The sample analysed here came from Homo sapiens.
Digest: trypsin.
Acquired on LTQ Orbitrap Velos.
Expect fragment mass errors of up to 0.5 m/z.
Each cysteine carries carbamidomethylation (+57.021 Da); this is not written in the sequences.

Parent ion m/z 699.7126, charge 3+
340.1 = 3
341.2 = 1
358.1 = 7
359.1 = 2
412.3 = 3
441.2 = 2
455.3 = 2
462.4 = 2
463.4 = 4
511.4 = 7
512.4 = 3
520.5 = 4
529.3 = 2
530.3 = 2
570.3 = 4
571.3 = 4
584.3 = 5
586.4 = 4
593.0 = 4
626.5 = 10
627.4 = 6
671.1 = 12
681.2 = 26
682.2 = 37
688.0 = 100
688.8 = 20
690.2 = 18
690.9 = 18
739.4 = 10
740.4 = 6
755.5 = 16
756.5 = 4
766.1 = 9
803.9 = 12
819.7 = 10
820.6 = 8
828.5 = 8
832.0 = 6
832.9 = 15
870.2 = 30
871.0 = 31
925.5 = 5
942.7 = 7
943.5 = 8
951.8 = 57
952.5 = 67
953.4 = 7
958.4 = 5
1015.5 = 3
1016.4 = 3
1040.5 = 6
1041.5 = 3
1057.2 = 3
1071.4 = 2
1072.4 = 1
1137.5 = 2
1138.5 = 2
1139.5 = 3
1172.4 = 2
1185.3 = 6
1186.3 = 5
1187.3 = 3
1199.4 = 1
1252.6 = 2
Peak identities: 340.1 [b3-H2O], 358.1 [b3], 359.1 [b3 isotope], 412.3 [y3], 463.4 [y8++], 511.4 [y4], 512.4 [y4 isotope], 529.3 [b10++], 626.5 [y5], 671.1 [b13-H2O++], 739.4 [y6], 740.4 [y6 isotope], 755.5 [y14++], 819.7 [y15++], 870.2 [y16++], 925.5 [y8], 951.8 [y17++], 958.4 [b9], 1040.5 [y9], 1041.5 [y9 isotope]
Candidates, best first: {"GHYTEGAELVDSVLDVVR[Label:13C(6)]K[Label:2H(4)]": 0.99}
Chemical formula: C85[13C]6H143[2H]4N25O31 | Calculated monoisotopic mass: 2096.1147 Da | Precursor error: +0.6 ppm | Intensity explained: 30% | Precursor neutral mass: 2096.116 Da